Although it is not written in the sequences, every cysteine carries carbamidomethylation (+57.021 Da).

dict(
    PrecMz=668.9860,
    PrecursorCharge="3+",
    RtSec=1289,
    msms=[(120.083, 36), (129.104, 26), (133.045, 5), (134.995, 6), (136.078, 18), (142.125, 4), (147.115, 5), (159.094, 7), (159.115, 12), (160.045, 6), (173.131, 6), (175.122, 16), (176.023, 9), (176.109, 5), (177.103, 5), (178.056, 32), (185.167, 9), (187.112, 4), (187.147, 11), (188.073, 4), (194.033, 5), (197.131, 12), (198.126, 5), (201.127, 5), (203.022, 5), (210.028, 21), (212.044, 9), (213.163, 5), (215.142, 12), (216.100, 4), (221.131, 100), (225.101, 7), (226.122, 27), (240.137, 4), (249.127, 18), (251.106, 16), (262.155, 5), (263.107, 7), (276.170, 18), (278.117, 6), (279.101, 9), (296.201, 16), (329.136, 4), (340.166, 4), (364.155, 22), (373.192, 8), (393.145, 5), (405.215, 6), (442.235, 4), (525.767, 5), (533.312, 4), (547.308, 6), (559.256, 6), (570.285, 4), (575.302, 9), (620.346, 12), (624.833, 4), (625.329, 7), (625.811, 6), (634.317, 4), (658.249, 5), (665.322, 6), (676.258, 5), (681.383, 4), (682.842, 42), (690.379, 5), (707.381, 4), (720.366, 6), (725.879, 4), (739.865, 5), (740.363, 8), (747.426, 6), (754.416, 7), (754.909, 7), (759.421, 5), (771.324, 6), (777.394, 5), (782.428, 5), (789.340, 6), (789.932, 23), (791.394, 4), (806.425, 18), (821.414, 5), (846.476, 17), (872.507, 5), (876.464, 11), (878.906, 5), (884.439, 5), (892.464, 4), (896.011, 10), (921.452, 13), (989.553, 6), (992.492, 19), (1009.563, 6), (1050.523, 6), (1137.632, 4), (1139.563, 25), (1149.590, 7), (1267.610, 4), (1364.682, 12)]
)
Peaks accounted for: 221.131 -> a2, 682.842 -> y11(2+), 120.083 -> Imm-F, 226.122 -> internal PQ, 1139.563 -> y9, 364.155 -> b3, 992.492 -> y8, 276.170 -> y2, 136.078 -> Imm-Y, 249.127 -> b2, 806.425 -> y6, 251.106 -> internal DY-CO, 175.122 -> y1, 921.452 -> y7, 620.346 -> y5, 1364.682 -> y11, 279.101 -> internal DY, 740.363 -> y12(2+) isotope, 373.192 -> internal PQF, 159.094 -> Imm-W, 263.107 -> internal FD, 559.256 -> internal PQFAD, 405.215 -> y3, 278.117 -> internal YN, 198.126 -> internal PQ-CO, 878.906 -> y14(2+), 393.145 -> internal DYN, 739.865 -> y12(2+), 634.317 -> y10(2+), 340.166 -> internal NPQ, 570.285 -> y9(2+), 533.312 -> y4
Top hit: TFDYNPQFADWSKETR - fairly high, 90%
Elemental formula: C91H125N23O29 | Calculated monoisotopic mass: 2003.9014 Da | Bond coverage: 14 of 15 | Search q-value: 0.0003 | Source protein: Piwi-like protein 1 (Piwil1, Q9JMB7) | Residues: 469-484 | Residues whose order the peaks leave open: T1-F2

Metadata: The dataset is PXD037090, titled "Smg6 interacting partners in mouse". The sample material stems from Mus musculus. Recorded for this sample: material: testis lysate; treatment: immunoprecipitation with anti-SMG7. Peptides were produced with trypsin as the protease. The spectra come from LTQ Orbitrap Elite, and fragmentation was by HCD.